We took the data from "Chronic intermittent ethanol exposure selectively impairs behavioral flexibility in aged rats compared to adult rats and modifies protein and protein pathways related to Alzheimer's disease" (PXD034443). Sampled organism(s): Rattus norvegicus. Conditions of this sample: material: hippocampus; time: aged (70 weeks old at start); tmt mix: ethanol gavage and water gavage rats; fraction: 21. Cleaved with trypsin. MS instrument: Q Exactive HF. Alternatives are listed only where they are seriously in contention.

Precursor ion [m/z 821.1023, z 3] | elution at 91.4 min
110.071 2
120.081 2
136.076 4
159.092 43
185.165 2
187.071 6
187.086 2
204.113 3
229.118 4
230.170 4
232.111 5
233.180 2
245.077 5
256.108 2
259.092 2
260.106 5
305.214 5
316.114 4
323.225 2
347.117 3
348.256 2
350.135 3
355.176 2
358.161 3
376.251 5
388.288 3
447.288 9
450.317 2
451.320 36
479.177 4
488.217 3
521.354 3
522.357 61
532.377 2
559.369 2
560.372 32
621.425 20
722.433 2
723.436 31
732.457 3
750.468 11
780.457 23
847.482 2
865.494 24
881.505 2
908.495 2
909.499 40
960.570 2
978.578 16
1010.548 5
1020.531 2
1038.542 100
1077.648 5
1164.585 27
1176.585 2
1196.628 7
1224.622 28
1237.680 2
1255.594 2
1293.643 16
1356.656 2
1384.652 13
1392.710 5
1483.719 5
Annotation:
  451.320 y1
  522.357 y2
  621.425 y3
  750.468 y4
  865.494 y5
  978.578 y6
  1077.648 y7
  1237.680 y8
  376.251 b1
  447.288 b2
  560.372 b3
  723.436 b4
  780.457 b5
  909.499 b6
  1038.542 b7
  1224.622 b8
  1384.652 b9
  1483.719 b10
  732.457 y4-H2O
  847.482 y5-H2O
  960.570 y6-H2O
  1020.531 b7-H2O
  348.256 a1
  532.377 a3
  881.505 a6
  1010.548 a7
  1196.628 a8
  1356.656 a9
  187.071 internal-GE
  229.118 internal-ID
  232.111 internal-C[Carbamidomethyl]V-CO
  245.077 internal-DE
  259.092 internal-EE
  260.106 internal-C[Carbamidomethyl]V
  316.114 internal-GEE
  347.117 internal-WC[Carbamidomethyl]
  350.135 internal-YGE
  358.161 internal-IDE
  479.177 internal-YGEE
  488.217 internal-C[Carbamidomethyl]VID
  136.076 imm. Y
  159.092 imm. W
  305.214 whole tag
Putative peptide: [TMTpro]-AAIYGEEWC[Carbamidomethyl]VIDEVAK[TMTpro]
Estimated confidence: 0.99
Mods: a TMTpro tag on the N-terminus, carbamidomethylation on C9 and a TMTpro tag on K16; Chemical formula: C99[13C]14H175N21[15N]4O33S; Calculated mass: 2460.2856 Da; Precursor mass error: -0.2 ppm; Intensity explained: 87%; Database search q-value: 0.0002; Species: Rattus norvegicus; Neutral mass: 2460.285 Da; Stretches of unproven order: none